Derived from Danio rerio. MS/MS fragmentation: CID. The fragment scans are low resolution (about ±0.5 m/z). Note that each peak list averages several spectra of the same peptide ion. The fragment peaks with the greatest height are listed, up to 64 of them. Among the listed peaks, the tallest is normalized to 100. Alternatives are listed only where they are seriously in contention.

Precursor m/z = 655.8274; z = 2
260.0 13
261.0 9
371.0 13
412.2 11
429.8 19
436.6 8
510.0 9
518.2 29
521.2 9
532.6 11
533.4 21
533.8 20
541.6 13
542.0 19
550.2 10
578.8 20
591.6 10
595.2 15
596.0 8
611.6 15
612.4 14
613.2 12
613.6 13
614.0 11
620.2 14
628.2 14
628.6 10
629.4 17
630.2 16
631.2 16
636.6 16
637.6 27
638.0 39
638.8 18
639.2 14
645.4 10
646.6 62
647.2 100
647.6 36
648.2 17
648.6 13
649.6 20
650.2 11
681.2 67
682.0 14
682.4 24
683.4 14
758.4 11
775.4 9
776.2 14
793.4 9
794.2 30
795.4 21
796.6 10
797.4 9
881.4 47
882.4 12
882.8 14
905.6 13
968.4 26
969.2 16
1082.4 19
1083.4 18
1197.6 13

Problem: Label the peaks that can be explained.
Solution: 260.0 is y2 +LK, 518.2 is y4 +EE, 681.2 is y5 +Y, 794.2 is y6 +L, 881.4 is y7 +S, 968.4 is y8 +S, 1082.4 is y9 +N, 793.4 is b7, 776.2 is b7-NH3, 646.6 is precursor-H2O++, 882.4 is y7 isotope

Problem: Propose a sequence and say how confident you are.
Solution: LDNSSLYEELK
Match confidence: almost certain